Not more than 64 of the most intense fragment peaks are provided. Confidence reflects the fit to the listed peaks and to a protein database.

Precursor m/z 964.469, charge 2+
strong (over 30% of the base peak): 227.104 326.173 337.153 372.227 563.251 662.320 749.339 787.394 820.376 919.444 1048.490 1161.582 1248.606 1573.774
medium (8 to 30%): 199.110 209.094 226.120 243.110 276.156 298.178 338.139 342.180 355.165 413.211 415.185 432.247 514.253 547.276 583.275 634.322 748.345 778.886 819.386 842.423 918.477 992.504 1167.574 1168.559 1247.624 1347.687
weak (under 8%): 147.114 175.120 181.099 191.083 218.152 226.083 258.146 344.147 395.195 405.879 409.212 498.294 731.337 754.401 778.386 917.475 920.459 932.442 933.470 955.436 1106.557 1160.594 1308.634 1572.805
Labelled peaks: 147.114: y(1) +K, 276.156: y(2) +E, 432.247: y(4) +GV, 547.276: y(5) +N[+0.9840], 749.339: y(7) +SD, 820.376: y(8) +A, 919.444: y(9) +V, 1048.490: y(10) +E, 1161.582: y(11) +L, 1248.606: y(12) +S, 1347.687: y(13) +V, 1573.774: y(15) +PE, 787.394: y(15)^2, 227.104: b(2) +EP, 355.165: b(3) +Q, 258.146: y(2)-H2O, 778.386: y(15)-H2O^2, 778.886: y(15)-NH3^2, 842.423: y(16)-H2O^2, 209.094: b(2)-H2O, 337.153: b(3)-H2O, 338.139: b(3)-NH3, 563.251: b(5)-H2O, 662.320: b(6)-H2O, 199.110: a(2), 226.120: internal PQ, 326.173: internal PEV
Proposed peptide: EPQPEVSLEVASDN[+0.9840]GVEK (confidence 99%)
Molecular formula: C81H130N20O34
Share of listed intensity explained: 70%
Bonds covered: 13 of 17
Protein's organism: Homo sapiens
Neutral mass: 1926.923 Da

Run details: The material is from Homo sapiens. For these spectra the fragmentation method was HCD.